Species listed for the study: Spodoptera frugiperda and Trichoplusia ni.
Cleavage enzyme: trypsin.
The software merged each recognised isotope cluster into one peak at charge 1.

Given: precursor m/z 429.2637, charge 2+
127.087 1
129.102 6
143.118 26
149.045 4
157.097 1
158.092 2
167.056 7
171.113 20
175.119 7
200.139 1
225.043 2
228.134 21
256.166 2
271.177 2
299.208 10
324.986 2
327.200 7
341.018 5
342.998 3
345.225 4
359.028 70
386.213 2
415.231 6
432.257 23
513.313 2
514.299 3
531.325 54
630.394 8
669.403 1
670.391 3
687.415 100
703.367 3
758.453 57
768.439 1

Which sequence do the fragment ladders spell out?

Precursor m/z 429.2637 at 2+ works out to 856.513 Da neutral mass.

y ions in order from the C-terminus, measured from water plus a proton (19.018):
y1 175.119: +156.101 = R
y3 345.225: +170.106 = possibly A + V, or G + L/I (order not shown)
y4 432.257: +87.032 = S
y5 531.325: +99.068 = V
y6 630.394: +99.069 = V
y7 687.415: +57.021 = G
y8 758.453: +71.038 = A
Whole peptide (MH+) minus the last y ion: 99.07 = V

b series | from N-terminus | start H+ (1.007):
b2 171.113: +170.106 = possibly A + V, or G + L/I (order not shown)
b3 228.134: +57.021 = G
b4 327.200: +99.066 = V

Sequence with mass gaps: VAGVVS[170.106]R.

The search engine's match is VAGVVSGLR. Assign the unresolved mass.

- GL: calculated 170.106, observed 170.106
The peptide's calculated mass is 856.513 Da.

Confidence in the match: near certain
Annotation:
- y1, 175.119
- y3, 345.225
- y4, 432.257
- y5, 531.325
- y6, 630.394
- y7, 687.415
- y8, 758.453
- b2, 171.113
- b3, 228.134
- b4, 327.200
- y1-NH3, 158.092
- y2-NH3, 271.177
- y4-NH3, 415.231
- y5-NH3, 514.299
- y7-H2O, 669.403
- y7-NH3, 670.391
- a2, 143.118
- a3, 200.139
- a4, 299.208
- int(GV-CO), 129.102
- int(GV), 157.097
- int(GVV), 256.166